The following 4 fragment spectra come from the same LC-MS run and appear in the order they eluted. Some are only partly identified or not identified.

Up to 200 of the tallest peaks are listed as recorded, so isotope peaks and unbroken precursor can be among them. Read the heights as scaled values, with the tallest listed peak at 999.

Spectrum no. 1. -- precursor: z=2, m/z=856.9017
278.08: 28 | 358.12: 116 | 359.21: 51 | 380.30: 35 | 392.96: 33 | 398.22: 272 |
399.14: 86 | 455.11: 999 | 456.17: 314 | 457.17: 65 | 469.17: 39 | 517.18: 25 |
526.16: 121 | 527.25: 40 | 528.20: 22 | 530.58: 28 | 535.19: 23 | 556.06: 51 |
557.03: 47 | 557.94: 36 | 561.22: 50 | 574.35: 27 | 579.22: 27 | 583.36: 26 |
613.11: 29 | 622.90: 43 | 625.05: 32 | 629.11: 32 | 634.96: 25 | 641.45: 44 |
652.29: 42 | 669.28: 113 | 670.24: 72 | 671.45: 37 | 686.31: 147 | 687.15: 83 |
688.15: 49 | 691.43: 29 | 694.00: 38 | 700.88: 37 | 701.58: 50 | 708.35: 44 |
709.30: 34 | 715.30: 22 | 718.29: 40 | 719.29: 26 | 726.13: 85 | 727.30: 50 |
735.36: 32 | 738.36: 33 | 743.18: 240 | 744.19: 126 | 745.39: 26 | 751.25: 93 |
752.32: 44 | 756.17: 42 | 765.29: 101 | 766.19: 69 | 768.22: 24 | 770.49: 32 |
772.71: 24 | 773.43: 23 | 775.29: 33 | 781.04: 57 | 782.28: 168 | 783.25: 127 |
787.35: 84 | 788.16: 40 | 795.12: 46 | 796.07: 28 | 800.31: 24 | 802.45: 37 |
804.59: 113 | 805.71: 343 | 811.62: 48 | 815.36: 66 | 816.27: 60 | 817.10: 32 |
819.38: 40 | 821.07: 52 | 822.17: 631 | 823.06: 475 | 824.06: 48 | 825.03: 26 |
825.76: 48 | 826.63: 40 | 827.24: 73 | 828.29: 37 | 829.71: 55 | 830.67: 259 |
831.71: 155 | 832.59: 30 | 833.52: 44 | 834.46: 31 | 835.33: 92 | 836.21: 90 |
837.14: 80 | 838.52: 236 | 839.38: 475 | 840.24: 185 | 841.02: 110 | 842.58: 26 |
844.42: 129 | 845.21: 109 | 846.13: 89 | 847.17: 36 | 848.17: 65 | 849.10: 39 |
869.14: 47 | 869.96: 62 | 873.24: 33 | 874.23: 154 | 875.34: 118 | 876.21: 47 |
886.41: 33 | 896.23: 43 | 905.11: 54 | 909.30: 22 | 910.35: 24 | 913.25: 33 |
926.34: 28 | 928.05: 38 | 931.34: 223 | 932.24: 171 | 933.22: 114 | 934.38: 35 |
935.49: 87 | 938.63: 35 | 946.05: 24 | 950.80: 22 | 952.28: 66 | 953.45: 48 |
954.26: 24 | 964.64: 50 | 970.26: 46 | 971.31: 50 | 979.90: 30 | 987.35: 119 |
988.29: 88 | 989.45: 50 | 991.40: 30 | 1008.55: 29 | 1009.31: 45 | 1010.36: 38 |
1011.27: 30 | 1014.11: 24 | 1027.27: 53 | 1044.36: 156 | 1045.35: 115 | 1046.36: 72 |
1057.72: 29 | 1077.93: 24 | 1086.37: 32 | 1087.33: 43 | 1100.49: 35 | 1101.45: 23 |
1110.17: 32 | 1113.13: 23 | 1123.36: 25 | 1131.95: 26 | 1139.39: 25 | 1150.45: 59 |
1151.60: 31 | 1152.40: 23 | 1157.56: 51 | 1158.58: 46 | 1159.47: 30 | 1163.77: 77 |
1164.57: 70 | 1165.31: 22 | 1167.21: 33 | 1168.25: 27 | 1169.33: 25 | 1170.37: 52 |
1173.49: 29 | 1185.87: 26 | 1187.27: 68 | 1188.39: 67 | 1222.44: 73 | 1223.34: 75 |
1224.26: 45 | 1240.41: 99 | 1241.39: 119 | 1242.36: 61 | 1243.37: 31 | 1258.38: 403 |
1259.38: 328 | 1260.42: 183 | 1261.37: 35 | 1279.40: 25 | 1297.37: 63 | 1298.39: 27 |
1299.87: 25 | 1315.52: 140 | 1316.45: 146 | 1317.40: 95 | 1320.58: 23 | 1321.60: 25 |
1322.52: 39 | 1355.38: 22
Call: unknown

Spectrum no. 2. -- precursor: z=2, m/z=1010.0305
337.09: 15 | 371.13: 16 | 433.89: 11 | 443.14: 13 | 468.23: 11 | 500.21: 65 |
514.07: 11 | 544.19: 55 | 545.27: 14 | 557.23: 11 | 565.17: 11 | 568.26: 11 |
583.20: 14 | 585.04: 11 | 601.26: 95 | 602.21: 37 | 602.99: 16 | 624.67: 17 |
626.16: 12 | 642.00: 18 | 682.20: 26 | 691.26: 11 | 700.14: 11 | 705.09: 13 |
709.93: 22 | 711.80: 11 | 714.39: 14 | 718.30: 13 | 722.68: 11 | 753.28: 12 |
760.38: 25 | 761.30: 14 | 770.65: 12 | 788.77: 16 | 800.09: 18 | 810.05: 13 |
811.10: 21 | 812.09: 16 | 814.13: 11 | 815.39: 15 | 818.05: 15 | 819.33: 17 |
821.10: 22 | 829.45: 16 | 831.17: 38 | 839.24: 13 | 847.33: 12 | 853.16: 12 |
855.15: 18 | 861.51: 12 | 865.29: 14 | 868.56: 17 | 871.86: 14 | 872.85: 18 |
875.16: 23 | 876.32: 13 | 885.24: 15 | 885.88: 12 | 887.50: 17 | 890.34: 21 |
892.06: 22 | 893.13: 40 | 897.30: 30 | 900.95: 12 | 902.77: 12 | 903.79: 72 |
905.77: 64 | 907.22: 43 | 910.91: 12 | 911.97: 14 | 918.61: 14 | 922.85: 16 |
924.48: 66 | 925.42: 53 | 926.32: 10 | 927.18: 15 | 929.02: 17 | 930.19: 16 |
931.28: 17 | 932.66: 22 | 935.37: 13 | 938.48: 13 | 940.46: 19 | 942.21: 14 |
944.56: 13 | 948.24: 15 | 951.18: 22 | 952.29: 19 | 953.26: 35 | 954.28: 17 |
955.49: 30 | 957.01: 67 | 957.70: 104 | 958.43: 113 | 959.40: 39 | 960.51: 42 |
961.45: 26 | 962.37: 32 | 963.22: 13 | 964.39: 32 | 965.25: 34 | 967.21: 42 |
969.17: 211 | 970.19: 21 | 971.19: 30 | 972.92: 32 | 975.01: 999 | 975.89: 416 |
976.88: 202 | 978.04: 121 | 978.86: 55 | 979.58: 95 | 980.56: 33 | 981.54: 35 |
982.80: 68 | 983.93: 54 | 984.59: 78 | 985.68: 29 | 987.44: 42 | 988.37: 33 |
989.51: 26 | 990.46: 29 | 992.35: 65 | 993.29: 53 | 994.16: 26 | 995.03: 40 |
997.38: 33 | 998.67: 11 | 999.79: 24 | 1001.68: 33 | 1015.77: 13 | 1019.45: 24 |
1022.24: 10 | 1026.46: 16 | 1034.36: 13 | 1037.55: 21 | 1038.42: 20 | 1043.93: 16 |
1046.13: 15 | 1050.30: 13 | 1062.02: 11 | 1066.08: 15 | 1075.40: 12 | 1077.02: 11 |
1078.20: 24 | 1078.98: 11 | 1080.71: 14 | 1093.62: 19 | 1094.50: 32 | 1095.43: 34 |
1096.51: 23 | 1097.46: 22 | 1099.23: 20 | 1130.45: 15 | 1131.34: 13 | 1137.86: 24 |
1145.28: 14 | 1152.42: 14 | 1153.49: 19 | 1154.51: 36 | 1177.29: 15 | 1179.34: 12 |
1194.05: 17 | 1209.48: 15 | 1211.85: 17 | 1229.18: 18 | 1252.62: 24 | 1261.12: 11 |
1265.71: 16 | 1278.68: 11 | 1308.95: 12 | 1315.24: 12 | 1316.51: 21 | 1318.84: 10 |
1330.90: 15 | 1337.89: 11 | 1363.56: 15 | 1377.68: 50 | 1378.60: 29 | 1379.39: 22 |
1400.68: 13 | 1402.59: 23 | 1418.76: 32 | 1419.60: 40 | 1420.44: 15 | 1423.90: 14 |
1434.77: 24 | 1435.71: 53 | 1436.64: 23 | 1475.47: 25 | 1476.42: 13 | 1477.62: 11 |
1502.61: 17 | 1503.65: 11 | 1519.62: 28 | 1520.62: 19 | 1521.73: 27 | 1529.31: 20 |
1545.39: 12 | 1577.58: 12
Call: no confident match

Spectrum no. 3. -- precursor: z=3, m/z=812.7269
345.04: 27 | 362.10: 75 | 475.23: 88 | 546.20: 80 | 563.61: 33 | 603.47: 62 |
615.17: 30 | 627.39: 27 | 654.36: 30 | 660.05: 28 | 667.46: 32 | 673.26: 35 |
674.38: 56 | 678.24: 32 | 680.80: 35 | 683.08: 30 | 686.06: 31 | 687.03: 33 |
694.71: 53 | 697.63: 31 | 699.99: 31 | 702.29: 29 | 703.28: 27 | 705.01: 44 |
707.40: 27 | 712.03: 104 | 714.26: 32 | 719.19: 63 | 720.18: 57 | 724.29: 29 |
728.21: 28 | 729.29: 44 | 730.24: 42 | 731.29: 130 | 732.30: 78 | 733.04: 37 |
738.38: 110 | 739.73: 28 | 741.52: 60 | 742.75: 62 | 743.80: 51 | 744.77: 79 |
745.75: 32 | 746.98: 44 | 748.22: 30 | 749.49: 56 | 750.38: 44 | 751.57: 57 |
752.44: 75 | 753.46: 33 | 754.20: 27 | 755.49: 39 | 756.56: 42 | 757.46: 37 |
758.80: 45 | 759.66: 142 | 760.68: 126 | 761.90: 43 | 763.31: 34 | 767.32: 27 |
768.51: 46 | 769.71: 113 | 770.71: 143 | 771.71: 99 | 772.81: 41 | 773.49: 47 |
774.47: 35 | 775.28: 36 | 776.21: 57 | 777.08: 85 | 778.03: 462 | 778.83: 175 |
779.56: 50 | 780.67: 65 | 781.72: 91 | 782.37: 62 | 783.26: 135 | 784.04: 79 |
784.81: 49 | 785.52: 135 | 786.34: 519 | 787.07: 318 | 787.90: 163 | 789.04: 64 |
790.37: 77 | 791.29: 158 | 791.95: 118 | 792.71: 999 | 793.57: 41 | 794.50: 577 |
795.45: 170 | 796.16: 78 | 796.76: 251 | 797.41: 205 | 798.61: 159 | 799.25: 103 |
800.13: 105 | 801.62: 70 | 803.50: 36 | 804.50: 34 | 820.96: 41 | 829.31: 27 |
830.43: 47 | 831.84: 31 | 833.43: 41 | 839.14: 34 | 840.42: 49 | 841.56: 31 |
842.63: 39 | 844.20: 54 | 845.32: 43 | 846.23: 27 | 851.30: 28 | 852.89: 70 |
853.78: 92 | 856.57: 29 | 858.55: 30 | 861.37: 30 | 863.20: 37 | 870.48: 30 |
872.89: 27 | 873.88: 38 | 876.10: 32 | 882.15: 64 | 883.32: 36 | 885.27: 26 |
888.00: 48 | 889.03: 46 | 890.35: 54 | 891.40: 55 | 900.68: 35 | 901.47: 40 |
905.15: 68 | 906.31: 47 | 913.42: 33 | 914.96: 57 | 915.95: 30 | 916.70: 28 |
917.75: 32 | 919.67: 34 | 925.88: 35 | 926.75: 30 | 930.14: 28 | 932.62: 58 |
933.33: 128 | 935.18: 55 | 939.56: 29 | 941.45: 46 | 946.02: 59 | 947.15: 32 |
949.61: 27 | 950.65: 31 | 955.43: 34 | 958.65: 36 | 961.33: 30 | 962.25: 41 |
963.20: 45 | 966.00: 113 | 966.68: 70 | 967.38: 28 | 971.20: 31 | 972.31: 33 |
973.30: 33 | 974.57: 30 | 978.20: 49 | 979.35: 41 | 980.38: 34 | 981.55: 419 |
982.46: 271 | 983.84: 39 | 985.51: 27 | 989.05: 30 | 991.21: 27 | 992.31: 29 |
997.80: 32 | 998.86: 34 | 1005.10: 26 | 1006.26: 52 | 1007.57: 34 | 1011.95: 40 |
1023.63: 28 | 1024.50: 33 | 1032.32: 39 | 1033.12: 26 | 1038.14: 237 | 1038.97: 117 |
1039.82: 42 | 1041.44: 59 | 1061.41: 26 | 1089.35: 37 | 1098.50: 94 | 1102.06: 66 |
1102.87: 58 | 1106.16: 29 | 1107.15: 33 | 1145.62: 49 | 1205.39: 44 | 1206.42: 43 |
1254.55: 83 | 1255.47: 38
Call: [Carbamidomethyl]-HVDTAYAYQVEEEIGQAIQSK
Estimated confidence: 70%
Next best: none found
Labelled peaks: 475.23: y4; 546.20: y5; 674.38: y6; 731.29: y7; 796.76: b13^2; 853.78: b14^2; 981.55: b17^2; 1038.14: b18^2

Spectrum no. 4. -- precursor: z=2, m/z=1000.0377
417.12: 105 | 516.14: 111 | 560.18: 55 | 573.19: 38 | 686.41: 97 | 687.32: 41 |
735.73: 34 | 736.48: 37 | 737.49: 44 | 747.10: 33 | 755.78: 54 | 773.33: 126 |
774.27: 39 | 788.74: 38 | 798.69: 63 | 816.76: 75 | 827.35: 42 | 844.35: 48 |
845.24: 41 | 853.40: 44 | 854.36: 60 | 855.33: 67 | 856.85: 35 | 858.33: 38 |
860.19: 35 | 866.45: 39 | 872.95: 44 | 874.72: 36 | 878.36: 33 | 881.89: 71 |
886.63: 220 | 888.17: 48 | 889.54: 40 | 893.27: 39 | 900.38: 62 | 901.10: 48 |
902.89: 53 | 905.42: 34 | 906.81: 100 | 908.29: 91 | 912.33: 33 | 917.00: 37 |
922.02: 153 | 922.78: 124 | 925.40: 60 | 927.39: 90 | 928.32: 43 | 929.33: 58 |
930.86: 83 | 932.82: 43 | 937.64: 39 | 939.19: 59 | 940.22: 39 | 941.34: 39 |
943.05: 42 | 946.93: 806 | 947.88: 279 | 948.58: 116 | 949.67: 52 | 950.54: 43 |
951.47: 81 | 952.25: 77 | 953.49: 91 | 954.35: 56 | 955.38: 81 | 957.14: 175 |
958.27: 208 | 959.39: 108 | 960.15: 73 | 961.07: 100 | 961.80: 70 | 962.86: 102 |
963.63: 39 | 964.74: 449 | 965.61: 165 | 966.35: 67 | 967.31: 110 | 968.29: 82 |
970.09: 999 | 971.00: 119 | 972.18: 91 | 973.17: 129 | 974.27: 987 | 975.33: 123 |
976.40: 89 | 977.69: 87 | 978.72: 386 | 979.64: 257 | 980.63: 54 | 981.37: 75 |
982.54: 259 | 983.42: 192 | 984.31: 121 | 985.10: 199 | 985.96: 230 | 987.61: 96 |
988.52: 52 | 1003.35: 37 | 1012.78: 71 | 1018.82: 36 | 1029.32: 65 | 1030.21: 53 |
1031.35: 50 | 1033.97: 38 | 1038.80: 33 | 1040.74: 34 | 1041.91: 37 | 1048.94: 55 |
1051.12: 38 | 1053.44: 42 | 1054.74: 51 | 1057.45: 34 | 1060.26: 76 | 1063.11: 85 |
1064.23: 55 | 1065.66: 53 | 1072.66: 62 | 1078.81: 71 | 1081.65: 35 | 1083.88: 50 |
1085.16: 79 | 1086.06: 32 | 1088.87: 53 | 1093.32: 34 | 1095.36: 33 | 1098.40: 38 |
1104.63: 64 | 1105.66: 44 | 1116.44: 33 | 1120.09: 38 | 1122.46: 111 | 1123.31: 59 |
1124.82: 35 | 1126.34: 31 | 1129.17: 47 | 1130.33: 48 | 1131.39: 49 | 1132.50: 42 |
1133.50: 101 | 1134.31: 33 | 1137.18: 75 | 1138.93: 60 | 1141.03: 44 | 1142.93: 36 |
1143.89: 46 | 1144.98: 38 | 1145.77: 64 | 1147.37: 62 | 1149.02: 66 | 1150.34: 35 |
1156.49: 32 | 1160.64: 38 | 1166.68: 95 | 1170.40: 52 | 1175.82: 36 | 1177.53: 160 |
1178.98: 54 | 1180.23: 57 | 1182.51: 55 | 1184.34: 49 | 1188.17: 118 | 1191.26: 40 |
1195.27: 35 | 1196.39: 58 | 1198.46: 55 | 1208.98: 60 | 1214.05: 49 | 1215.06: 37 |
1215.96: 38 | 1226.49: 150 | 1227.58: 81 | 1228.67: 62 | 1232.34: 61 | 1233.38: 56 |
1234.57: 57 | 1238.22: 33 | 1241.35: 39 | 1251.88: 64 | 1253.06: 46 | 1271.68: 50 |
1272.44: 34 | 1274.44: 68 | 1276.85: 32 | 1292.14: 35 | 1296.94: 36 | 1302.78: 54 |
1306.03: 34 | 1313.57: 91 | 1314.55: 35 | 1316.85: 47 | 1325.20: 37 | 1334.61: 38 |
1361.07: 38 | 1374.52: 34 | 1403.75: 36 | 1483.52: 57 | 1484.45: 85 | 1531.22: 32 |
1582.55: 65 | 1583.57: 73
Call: not identified

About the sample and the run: Experimental condition: material: liver. The digesting enzyme was trypsin. Tandem mass spectra were obtained by CID. Expect fragment mass errors of up to 0.5 m/z.